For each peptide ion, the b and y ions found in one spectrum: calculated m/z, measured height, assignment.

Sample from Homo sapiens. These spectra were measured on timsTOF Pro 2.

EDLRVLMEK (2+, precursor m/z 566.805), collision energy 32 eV
#1 {514.26, 574} b_4
#2 {520.28, 713} y_4
#3 {613.33, 471} b_5
#4 {726.41, 1000} b_6
#5 {775.45, 338} y_6
#6 {857.45, 684} b_7
#7 {986.50, 735} b_8
#8 {1003.56, 691} y_8

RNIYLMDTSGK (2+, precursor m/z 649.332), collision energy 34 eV
#1 {392.21, 819} y_4
#2 {507.24, 648} y_5
#3 {547.30, 583} b_4
#4 {638.28, 505} y_6
#5 {660.38, 1000} b_5
#6 {791.42, 670} b_6
#7 {906.45, 648} b_7
#8 {914.43, 539} y_8
#9 {1007.50, 319} b_8
#10 {1141.56, 637} y_10
#11 {1151.55, 346} b_10

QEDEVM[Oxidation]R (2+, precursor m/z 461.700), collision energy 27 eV
#1 {322.15, 1000} y_2
#2 {373.14, 549} b_3
#3 {421.22, 901} y_3
#4 {550.27, 715} y_4
#5 {665.29, 746} y_5
#6 {794.33, 513} y_6

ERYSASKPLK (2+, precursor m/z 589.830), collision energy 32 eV
#1 {357.25, 642} y_3
#2 {607.28, 393} b_5
#3 {694.32, 757} b_6
#4 {822.41, 416} b_7
#5 {1032.55, 1000} b_9

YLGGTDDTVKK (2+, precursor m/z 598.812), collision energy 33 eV
#1 {275.21, 281} y_2
#2 {277.15, 128} b_2
#3 {334.18, 218} b_3
#4 {391.20, 145} b_4
#5 {475.32, 275} y_4
#6 {590.35, 244} y_5
#7 {607.27, 250} b_6
#8 {705.38, 228} y_6
#9 {806.43, 244} y_7
#10 {863.45, 145} y_8
#11 {920.47, 1000} y_9
#12 {922.42, 171} b_9
#13 {1033.55, 285} y_10
#14 {1050.51, 112} b_10

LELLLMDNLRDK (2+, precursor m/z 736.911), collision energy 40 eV
#1 {243.13, 471} b_2
#2 {356.22, 779} b_3
#3 {418.24, 448} y_3
#4 {469.30, 1000} b_4
#5 {531.32, 215} y_4
#6 {582.39, 267} b_5
#7 {645.37, 387} y_5
#8 {713.43, 331} b_6
#9 {760.39, 610} y_6
#10 {828.45, 291} b_7
#11 {891.44, 613} y_7
#12 {1004.52, 704} y_8
#13 {1117.60, 241} y_9
#14 {1211.68, 174} b_10
#15 {1230.69, 430} y_10

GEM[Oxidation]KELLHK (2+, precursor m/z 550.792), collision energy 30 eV
#1 {284.17, 1000} y_2
#2 {397.26, 474} y_3
#3 {639.38, 316} y_5
#4 {704.33, 462} b_6
#5 {767.48, 906} y_6
#6 {817.41, 468} b_7
#7 {914.51, 327} y_7

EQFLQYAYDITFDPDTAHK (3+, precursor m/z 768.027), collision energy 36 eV
#1 {258.11, 1000} b_2
#2 {334.67, 631} y_6 2+
#3 {392.19, 503} y_7 2+
#4 {405.18, 482} b_3
#5 {456.26, 468} y_4
#6 {516.24, 415} y_9 2+
#7 {518.26, 571} b_4
#8 {571.28, 440} y_5
#9 {572.79, 57} y_10 2+
#10 {630.30, 649} y_11 2+
#11 {646.32, 234} b_5
#12 {668.34, 372} y_6
#13 {711.83, 468} y_12 2+
#14 {747.35, 447} y_13 2+
#15 {783.36, 347} y_7
#16 {809.38, 745} b_6
#17 {880.42, 429} b_7
#18 {892.91, 458} y_15 2+
#19 {930.43, 408} y_8
#20 {949.45, 617} y_16 2+
#21 {1022.99, 472} y_17 2+
#22 {1031.48, 351} y_9
#23 {1043.48, 177} b_8
#24 {1144.56, 199} y_10
#25 {1158.51, 128} b_9
#26 {1259.59, 209} y_11
#27 {1271.59, 121} b_10
#28 {1493.69, 333} y_13

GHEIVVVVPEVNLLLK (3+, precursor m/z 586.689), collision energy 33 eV
#1 {318.18, 565} b_6 2+
#2 {324.13, 898} b_3
#3 {373.28, 295} y_3
#4 {437.21, 382} b_4
#5 {463.29, 584} y_8 2+
#6 {536.28, 758} b_5
#7 {600.41, 575} y_5
#8 {635.35, 1000} b_6
#9 {699.48, 280} y_6
#10 {734.42, 841} b_7
#11 {828.52, 604} y_7
#12 {833.49, 812} b_8
#13 {925.57, 705} y_8
#14 {1024.64, 454} y_9

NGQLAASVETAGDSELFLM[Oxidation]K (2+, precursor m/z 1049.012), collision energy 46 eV
#1 {300.13, 550} b_3
#2 {407.23, 522} y_3
#3 {413.21, 594} b_4
#4 {484.25, 656} b_5
#5 {554.30, 983} y_4
#6 {555.29, 278} b_6
#7 {642.32, 450} b_7
#8 {667.38, 605} y_5
#9 {741.39, 339} b_8
#10 {796.43, 1000} y_6
#11 {870.43, 578} b_9
#12 {883.46, 233} y_7
#13 {971.48, 605} b_10
#14 {998.49, 439} y_8
#15 {1042.52, 505} b_11
#16 {1055.51, 567} y_9
#17 {1099.54, 533} b_12
#18 {1126.54, 389} y_10
#19 {1214.56, 700} b_13
#20 {1227.59, 378} y_11
#21 {1356.64, 189} y_12
#22 {1455.70, 400} y_13
#23 {1542.74, 494} y_14
#24 {1543.72, 628} b_16
#25 {1613.77, 294} y_15
#26 {1690.79, 544} b_17

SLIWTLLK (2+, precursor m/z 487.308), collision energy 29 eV
#1 {260.20, 414} y_2
#2 {373.28, 423} y_3
#3 {474.33, 442} y_4
#4 {500.29, 479} b_4
#5 {601.33, 380} b_5
#6 {660.41, 1000} y_5
#7 {773.49, 454} y_6

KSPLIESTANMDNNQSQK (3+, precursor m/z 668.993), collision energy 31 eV
#1 {604.30, 790} y_5
#2 {668.40, 1000} b_6
#3 {718.35, 561} y_6
#4 {755.43, 758} b_7
#5 {833.37, 554} y_7
#6 {856.48, 325} b_8
#7 {927.51, 644} b_9
#8 {964.42, 529} y_8
#9 {1041.56, 542} b_10
#10 {1078.46, 140} y_9
#11 {1172.60, 338} b_11